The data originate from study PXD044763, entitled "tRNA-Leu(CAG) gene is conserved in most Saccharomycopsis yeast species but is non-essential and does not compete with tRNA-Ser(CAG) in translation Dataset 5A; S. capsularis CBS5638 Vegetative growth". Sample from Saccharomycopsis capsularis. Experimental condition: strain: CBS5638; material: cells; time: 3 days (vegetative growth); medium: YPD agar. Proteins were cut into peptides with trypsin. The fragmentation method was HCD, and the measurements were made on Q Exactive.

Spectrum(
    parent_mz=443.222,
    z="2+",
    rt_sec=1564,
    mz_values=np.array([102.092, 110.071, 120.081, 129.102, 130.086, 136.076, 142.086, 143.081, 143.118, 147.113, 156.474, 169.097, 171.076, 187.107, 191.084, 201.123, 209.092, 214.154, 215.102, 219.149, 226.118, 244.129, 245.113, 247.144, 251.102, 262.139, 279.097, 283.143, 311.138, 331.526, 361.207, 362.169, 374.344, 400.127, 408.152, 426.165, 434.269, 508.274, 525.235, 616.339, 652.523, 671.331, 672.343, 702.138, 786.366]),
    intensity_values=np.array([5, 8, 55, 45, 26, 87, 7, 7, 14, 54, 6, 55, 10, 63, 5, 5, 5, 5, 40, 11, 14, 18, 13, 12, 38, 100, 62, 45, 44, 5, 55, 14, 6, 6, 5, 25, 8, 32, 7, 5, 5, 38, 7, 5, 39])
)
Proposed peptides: {"VDYFVDK": "very strong, 99%"}
Explained intensity: 82%; Bond coverage: 6 of 6; Protein match: NADH-cytochrome b5 reductase (DASC09_002400, A0AAV5QES5); Residues: 214-220; Neutral mass: 884.429 Da
Matched peaks:
m/z 147.113: y1
m/z 262.139: y2
m/z 361.207: y3
m/z 508.274: y4
m/z 671.331: y5
m/z 786.366: y6
m/z 215.102: b2
m/z 525.235: b4
m/z 129.102: y1-H2O
m/z 130.086: y1-NH3
m/z 244.129: y2-H2O
m/z 245.113: y2-NH3
m/z 187.107: a2
m/z 219.149: int(FV-CO)
m/z 247.144: int(FV)
m/z 251.102: int(DY-CO)
m/z 279.097: int(DY)
m/z 283.143: int(YF-CO)
m/z 311.138: int(YF)
m/z 362.169: int(FVD)
m/z 426.165: int(DYF)
m/z 120.081: Imm-F
m/z 136.076: Imm-Y